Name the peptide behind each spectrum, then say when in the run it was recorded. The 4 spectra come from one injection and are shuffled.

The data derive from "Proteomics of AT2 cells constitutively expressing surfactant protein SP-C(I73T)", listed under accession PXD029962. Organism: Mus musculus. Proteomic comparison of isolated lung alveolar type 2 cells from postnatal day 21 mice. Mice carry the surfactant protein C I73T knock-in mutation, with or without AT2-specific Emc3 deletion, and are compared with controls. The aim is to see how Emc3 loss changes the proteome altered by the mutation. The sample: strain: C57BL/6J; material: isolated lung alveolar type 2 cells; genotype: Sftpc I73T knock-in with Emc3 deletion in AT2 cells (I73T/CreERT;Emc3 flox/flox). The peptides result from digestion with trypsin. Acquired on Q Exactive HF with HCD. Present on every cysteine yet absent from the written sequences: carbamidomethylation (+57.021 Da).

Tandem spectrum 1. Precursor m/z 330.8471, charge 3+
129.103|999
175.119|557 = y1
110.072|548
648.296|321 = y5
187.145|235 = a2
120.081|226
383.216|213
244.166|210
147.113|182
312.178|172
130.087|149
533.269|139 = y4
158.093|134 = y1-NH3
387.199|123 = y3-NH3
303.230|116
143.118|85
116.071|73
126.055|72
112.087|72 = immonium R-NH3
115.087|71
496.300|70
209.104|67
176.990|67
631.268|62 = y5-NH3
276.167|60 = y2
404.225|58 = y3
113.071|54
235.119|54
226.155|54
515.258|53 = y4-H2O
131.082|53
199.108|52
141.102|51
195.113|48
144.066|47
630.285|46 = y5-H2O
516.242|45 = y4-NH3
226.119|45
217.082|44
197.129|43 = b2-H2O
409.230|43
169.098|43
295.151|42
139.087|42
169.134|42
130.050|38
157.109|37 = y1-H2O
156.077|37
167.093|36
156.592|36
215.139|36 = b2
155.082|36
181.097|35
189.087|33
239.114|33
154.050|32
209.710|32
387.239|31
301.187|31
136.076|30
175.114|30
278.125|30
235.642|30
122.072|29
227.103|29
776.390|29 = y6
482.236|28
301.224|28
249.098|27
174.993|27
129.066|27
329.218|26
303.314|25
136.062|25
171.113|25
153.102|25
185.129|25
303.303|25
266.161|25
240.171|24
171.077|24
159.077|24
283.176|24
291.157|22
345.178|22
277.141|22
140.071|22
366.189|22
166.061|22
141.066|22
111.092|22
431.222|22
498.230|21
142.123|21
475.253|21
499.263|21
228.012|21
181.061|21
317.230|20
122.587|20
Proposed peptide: TLKDEQTR, firm
Retention time: 7.2 min

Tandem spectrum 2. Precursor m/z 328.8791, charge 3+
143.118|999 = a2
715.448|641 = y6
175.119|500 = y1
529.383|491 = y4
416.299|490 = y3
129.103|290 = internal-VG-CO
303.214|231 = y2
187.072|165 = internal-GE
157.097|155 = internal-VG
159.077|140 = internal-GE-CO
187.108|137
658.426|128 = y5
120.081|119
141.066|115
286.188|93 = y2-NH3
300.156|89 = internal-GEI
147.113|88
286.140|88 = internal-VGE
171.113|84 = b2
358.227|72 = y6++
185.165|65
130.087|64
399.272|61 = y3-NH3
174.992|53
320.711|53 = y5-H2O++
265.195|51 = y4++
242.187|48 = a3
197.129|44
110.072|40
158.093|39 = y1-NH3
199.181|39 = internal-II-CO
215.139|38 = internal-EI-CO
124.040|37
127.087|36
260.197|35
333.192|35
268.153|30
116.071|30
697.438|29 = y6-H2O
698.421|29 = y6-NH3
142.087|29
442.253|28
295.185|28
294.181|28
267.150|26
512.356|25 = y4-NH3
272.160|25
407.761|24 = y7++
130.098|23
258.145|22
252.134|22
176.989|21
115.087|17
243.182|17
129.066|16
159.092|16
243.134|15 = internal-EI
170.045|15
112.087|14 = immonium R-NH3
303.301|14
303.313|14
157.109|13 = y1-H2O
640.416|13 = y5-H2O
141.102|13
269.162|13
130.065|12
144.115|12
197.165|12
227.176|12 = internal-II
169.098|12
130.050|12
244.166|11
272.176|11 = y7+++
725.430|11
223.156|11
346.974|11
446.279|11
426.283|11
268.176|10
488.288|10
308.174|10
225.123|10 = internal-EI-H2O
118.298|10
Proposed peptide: GLVGEIIKR, firm
Retention time: 58.2 min

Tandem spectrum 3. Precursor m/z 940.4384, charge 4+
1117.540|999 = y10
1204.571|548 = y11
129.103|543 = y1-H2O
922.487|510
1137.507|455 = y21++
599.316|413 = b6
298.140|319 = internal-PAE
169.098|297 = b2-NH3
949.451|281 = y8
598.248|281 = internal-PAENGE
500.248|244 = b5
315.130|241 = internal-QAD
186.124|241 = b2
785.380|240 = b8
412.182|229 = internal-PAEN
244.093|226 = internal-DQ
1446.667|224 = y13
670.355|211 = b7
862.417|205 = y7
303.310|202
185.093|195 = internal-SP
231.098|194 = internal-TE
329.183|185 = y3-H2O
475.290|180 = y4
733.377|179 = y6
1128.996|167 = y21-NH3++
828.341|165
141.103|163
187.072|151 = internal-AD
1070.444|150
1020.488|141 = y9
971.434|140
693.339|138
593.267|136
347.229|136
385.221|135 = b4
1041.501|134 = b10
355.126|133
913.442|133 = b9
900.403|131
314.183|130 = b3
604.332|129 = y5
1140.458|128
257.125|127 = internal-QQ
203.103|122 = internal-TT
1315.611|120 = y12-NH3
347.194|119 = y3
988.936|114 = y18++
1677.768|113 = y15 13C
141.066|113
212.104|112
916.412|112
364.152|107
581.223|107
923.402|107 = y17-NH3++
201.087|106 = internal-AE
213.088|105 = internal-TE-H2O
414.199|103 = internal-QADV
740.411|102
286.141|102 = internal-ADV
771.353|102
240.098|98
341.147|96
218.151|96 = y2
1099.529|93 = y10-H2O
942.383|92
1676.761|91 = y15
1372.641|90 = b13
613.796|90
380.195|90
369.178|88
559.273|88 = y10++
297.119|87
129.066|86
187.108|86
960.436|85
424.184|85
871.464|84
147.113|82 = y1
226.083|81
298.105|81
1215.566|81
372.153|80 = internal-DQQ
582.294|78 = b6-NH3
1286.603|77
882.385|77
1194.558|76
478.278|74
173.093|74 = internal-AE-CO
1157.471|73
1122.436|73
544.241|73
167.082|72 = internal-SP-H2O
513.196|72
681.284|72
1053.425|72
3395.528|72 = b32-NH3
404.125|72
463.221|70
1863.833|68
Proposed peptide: GKQADVADQQTTELPAENGETENQSPASEEEKEAK, firm
Retention time: 38.5 min

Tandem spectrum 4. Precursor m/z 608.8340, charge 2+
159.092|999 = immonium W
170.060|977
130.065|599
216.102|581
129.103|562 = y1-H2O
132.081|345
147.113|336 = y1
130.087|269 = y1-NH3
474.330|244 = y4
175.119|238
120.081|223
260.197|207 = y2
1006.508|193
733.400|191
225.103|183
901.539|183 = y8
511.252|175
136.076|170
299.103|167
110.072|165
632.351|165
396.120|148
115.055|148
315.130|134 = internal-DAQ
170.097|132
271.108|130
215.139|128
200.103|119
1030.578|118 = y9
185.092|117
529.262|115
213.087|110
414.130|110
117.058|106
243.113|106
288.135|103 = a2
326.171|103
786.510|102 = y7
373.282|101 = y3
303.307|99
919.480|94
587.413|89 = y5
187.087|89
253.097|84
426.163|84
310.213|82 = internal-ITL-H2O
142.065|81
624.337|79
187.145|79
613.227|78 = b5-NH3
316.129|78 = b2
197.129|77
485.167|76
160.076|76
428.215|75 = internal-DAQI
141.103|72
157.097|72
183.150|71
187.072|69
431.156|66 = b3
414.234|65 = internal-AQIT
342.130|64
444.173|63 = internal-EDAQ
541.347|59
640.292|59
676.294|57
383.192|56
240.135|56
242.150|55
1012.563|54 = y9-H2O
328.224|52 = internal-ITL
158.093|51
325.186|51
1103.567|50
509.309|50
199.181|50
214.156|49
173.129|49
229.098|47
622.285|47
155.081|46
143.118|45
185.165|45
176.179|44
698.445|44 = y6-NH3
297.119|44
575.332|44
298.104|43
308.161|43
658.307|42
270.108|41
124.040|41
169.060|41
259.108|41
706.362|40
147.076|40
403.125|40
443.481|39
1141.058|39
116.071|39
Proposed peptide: WEDAQITLLK, firm
Retention time: 98.3 min